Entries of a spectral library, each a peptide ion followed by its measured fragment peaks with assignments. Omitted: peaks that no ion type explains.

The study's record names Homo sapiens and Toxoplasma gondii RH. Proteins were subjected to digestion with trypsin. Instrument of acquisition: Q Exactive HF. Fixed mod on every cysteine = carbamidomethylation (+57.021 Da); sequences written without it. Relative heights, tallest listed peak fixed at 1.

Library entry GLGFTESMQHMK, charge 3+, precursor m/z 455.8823
    110.072 <0.06> (imm(H))
    120.081 <0.25> (imm(F))
    129.103 <0.11> (y1-H2O)
    130.087 <0.06> (y1-NH3)
    143.118 <0.25> (a2)
    147.113 <0.08> (y1)
    171.113 <0.06> (b2)
    278.155 <0.06> (y2)
    415.214 <0.17> (y3)
    487.211 <0.05> (y8-H2O++)
    496.219 <0.06> (y8++)
    526.249 <0.09> (y4-NH3)
    674.313 <0.14> (y5)
    761.339 <1.00> (y6)
    890.385 <0.38> (y7)
    991.440 <0.65> (y8)
Conf.: very high

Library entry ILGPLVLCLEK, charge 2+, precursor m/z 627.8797
    129.103 <0.05> (y1-H2O)
    147.113 <0.02> (y1)
    155.082 <0.03> (int GP)
    199.181 <0.10> (a2)
    211.145 <0.03> (int PL)
    227.176 <0.04> (b2)
    268.166 <0.05> (int LGP)
    367.237 <0.03> (int GPLV)
    373.191 <0.02> (int VLC)
    389.241 <0.04> (y3)
    486.283 <0.05> (y8++)
    516.251 <0.03> (int LCLE)
    549.271 <0.18> (y4)
    662.355 <0.43> (y5)
    761.425 <0.59> (y6)
    874.512 <0.35> (y7)
    971.560 <0.09> (y8)
    1028.586 <1.00> (y9)
    1141.663 <0.24> (y10)
Conf.: very high